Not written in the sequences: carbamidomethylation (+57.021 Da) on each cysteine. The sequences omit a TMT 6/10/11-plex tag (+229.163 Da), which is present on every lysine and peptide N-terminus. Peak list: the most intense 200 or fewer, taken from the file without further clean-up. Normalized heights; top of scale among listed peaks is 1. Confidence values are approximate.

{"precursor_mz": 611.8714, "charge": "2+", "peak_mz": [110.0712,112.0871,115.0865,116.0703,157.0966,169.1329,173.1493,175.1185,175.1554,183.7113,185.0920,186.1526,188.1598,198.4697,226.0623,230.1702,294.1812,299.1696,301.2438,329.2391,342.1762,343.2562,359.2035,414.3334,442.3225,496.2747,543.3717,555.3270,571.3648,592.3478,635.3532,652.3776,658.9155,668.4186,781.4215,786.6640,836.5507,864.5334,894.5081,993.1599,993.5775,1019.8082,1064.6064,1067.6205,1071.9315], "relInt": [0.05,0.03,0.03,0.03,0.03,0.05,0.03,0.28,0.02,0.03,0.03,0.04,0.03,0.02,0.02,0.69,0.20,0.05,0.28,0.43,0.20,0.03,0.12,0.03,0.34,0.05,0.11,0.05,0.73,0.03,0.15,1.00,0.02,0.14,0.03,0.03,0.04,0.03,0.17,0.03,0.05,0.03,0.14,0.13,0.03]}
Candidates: {"VLEPPVPSR": "99%"}
Modifications: only the fixed ones; Calculated monoisotopic mass: 1221.7284 Da; Intensity explained: 83%; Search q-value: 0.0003; Protein: Mitogen-activated protein kinase kinase kinase kinase 4 (MAP4K4, O95819); Measured neutral mass: 1221.728 Da; Residues the ladder does not order: P5-V6, P7-S8
Assigned peaks:
mz,ion
112.09,R-NH3 immonium
157.10,int PS-CO
175.12,y1+
185.09,int PS
230.17,cleaved tag
294.18,int PPV
301.24,a1+
329.24,b1+
342.18,y3-NH3+
359.20,y3+
442.32,b2+
543.37,a3+
555.33,y5+
571.36,b3+
635.35,y6-NH3+
652.38,y6+
668.42,b4+
781.42,y7+
864.53,b6+
894.51,y8+

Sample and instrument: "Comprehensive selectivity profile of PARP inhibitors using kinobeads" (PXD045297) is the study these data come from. In terms of species, the sample is from Homo sapiens. The sample: material: lysate mix of HEK293, K-562, HepG2 cells and placenta; method: kinobeads pull-down, TMT labelled. For digestion, trypsin was used.